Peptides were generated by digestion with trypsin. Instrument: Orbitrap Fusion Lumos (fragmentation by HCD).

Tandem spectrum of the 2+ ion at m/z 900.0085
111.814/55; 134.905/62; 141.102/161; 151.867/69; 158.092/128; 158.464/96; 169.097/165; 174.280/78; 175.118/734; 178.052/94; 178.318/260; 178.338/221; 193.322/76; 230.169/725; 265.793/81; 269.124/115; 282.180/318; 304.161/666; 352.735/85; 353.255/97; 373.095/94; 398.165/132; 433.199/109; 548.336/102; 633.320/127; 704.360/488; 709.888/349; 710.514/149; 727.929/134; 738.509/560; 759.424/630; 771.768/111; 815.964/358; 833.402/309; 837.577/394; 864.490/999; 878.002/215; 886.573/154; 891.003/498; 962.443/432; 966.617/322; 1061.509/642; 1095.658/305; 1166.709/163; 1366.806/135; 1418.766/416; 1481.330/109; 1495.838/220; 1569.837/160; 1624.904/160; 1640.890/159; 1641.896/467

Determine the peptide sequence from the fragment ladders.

Since the precursor at m/z 900.0085 has charge 2+, its neutral mass is 1798.002 Da.

Start at 19.018 (water plus a proton) and follow the y series from the C-terminus:
y1 175.118: +156.100 = R
y2 304.161: +129.043 = E
y3 433.199: +129.038 = E
y5 633.320: +200.121 = perhaps L/I + S, or T + V (order unknown)
y6 704.360: +71.040 = A
y7 833.402: +129.042 = E
y8 962.443: +129.041 = E
y9 1061.509: +99.066 = V
y10 1418.766: +357.257 = K(+229.16)
From the end of the y ladder to the whole peptide (MH+): 380.24 = a gap (residues unknown)

b ladder, starting at 1.007 for a proton, read from the N-terminus:
b2 169.097: +168.090 = perhaps A + P (order unknown)
b3 282.180: +113.083 = L/I
b5 738.509: +456.329 = perhaps K(+229.16) + V (order unknown)
b6 837.577: +99.068 = V
b7 966.617: +129.040 = E
b8 1095.658: +129.041 = E
b9 1166.709: +71.051 = A
b11 1366.806: +200.097 = perhaps A + E, or L/I + S, or T + V (order unknown)
b12 1495.838: +129.032 = E
From the last b ion up to MH+ less water: 285.16 = perhaps E + R, or V + W (order unknown)

The complement of y 1418.766 lies 99.07 from b 282.180: V

Reading, N- to C-terminus: [gap 168.090]LVK[TMT6plex]VEEA[gap 200.097]EER (unresolved stretches are given as masses). Leu and Ile weigh the same, so both are written L.

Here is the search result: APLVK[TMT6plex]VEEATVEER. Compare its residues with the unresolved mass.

168.090: AP, 168.090 by calculation
200.097: TV, 200.116 by calculation
Total: 1798.004 Da calculated, 1798.002 Da from the precursor.

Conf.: 99%
What each peak is: 141.102 a2; 158.092 y1-NH3; 169.097 b2; 175.118 y1; 230.169 cleaved tag; 282.180 b3; 304.161 y2; 433.199 y3; 548.336 b8(2+); 633.320 y5; 704.360 y6; 709.888 y10(2+); 710.514 a5; 738.509 b5; 759.424 y11(2+); 815.964 y12(2+); 833.402 y7; 837.577 b6; 864.490 y13(2+); 891.003 p-H2O(2+); 962.443 y8; 966.617 b7; 1061.509 y9; 1095.658 b8; 1166.709 b9; 1366.806 b11; 1418.766 y10; 1495.838 b12; 1624.904 b13